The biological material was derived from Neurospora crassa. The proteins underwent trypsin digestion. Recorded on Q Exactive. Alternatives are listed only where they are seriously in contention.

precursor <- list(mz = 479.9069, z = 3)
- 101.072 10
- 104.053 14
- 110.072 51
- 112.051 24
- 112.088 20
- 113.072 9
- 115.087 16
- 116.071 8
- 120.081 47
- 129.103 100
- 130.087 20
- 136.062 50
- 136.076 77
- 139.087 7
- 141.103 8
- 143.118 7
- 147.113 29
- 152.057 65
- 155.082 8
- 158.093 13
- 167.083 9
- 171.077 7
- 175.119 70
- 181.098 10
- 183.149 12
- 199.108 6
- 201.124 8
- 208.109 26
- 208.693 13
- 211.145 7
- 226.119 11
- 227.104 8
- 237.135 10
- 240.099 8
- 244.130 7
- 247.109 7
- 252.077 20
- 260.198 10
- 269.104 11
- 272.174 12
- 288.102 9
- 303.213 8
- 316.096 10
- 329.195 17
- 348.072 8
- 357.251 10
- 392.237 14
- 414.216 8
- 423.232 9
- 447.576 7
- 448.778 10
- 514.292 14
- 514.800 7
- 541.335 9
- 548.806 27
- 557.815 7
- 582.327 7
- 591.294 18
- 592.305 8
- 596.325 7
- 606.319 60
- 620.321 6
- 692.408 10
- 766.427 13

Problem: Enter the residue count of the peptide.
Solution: A total of 12 residues.

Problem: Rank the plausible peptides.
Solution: KDS[Phospho]MLGLQRPGR
Probability: 0.99

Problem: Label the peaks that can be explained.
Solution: {"101.072": "imm Q", "104.053": "imm M", "112.088": "imm R-NH3", "158.093": "y1-NH3", "175.119": "y1", "226.119": "b2-H2O", "227.104": "b2-NH3", "244.130": "b2", "329.195": "y3", "392.237": "y7²⁺", "448.778": "y8²⁺", "514.292": "y9²⁺", "548.806": "y10-H3PO4²⁺", "596.325": "y5-NH3", "606.319": "y11-H3PO4²⁺", "766.427": "y7-NH3"}

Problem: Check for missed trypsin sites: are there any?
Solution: Total missed: 1 (after K1).

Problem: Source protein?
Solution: CRIB domain-containing protein (NCU00142, Q7RWV1), residues 800 to 811.